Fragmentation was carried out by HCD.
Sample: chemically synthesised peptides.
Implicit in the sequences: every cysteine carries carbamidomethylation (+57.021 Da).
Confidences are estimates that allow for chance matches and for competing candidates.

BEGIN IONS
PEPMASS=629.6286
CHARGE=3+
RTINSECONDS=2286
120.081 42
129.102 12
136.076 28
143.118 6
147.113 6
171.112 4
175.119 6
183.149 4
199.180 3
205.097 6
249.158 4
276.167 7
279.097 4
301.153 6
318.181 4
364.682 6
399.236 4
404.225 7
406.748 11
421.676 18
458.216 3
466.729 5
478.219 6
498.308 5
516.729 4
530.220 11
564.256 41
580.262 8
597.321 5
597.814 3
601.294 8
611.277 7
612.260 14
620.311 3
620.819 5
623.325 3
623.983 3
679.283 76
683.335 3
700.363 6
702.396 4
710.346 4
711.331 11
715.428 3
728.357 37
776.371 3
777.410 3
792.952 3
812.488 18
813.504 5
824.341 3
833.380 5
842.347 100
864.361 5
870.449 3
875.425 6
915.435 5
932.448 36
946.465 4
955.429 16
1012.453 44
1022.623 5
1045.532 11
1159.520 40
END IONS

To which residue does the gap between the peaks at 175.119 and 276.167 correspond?
Subtraction gives 101.048, which matches the residue mass of threonine (T) (101.048).

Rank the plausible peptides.
- DDKGNVVFGLYDCQTR 0.99

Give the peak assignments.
{"y6": 842.347, "y5": 679.283, "y8": 1012.453, "F immonium": 120.081, "y4": 564.256, "y9": 1159.520, "b7": 728.357, "b9": 932.448, "Y immonium": 136.076, "y6^2": 421.676, "y7": 955.429, "b6-NH3": 612.260, "b10": 1045.532, "b5": 530.220, "b7-NH3": 711.331, "y9^2": 580.262, "b6-H2O": 611.277, "y3": 404.225, "y2": 276.167, "y1": 175.119, "internal DKG": 301.153, "b8": 875.425, "internal GL-CO": 143.118, "internal FG": 205.097, "b7^2": 364.682, "a7": 700.363, "y7^2": 478.219, "b9^2": 466.729, "internal KGNV": 399.236, "internal YD": 279.097, "internal GL": 171.112, "b7-H2O": 710.346, "internal FGL": 318.181, "b9-NH3^2": 458.216, "y6-H2O": 824.341}

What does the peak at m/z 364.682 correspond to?
Ion b7^2 is the peak at m/z 364.682: the first 7 residues (DDKGNVV), charge 2+.

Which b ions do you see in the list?
b5, b7, b8, b9 and b10.

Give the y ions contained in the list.
y1, y2, y3, y4, y5, y6, y7, y8 and y9.

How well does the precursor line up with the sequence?
Against the calculated m/z of 629.6282, the error is +0.6 ppm.